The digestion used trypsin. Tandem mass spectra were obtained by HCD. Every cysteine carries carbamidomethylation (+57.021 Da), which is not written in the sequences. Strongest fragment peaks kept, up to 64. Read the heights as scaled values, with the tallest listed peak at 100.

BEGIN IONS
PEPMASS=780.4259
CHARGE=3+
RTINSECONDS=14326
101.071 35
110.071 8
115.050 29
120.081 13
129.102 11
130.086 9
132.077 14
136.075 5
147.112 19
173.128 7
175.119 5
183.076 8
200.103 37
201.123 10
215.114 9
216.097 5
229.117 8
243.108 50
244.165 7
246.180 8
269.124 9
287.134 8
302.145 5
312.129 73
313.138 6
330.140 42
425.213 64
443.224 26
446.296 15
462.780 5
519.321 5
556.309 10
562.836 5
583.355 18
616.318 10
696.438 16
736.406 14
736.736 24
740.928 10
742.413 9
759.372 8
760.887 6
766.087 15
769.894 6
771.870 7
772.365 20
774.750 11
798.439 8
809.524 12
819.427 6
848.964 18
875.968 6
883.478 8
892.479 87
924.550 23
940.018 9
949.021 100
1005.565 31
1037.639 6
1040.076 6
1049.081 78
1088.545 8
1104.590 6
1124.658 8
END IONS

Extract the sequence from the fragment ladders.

The neutral mass of the precursor (m/z 780.4259, 3+) is 2338.256 Da.

y ions read from the C-terminal end; the starting point is water plus a proton (19.018):
y1 147.112: +128.094 = K
y2 246.180: +99.068 = V
y4 446.296: +200.116 = a gap (could be L/I + S, or T + V, in either order)
y5 583.355: +137.059 = H
y6 696.438: +113.083 = L/I
y7 809.524: +113.086 = L/I
y8 924.550: +115.026 = D
y9 1037.639: +113.089 = L/I
y10 1124.658: +87.019 = S
MH+ - last y ion: 1214.61 = residues not identified by this step

b series | from N-terminus | start H+ (1.007):
b? 115.050: +114.043 = tentatively N, or G + G
b? 243.108: +128.058 = Q
b? 330.140: +87.032 = S
b? 443.224: +113.084 = L/I
b? 556.309: +113.085 = L/I

Given the precursor mass, the b ion at 556.309 and the y ion at 1124.658 break bonds that are 659.30 apart: residues not identified by this step

The steps fix [gap 114.043]QSLL[gap 659.30]SLDLLH[gap 200.116]VK, where a mass stands for residues that they leave open. L stands for leucine or isoleucine, which have the same mass.

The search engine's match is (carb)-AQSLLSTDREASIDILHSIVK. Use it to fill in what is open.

(carb)-A accounts for the 114.043 gap (calc. 114.043).
STDREA accounts for the 659.30 gap (calc. 659.287).
SI accounts for the 200.116 gap (calc. 200.116).
Peptide mass: 2338.249 Da (calculated).

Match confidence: firm, 99%
Labelled peaks: 101.071 imm Q | 110.071 imm H | 115.050 b1 | 129.102 y1-H2O | 130.086 y1-NH3 | 147.112 y1 | 173.128 int SL-CO | 201.123 int SL | 215.114 a2 | 216.097 int QS | 229.117 int ID | 243.108 b2 | 246.180 y2 | 302.145 a3 | 312.129 b3-H2O | 330.140 b3 | 425.213 b4-H2O | 443.224 b4 | 446.296 y4 | 462.780 y8++ | 519.321 y9++ | 556.309 b5 | 562.836 y10++ | 583.355 y5 | 696.438 y6 | 740.928 y13++ | 742.413 y20+++ | 774.750 p-NH3+++ | 798.439 y14++ | 809.524 y7 | 848.964 y15++ | 883.478 y16-H2O++ | 892.479 y16++ | 924.550 y8 | 940.018 y17-H2O++ | 949.021 y17++ | 1005.565 y18++ | 1037.639 y9 | 1040.076 y19-H2O++ | 1049.081 y19++ | 1104.590 y20-NH3++ | 1124.658 y10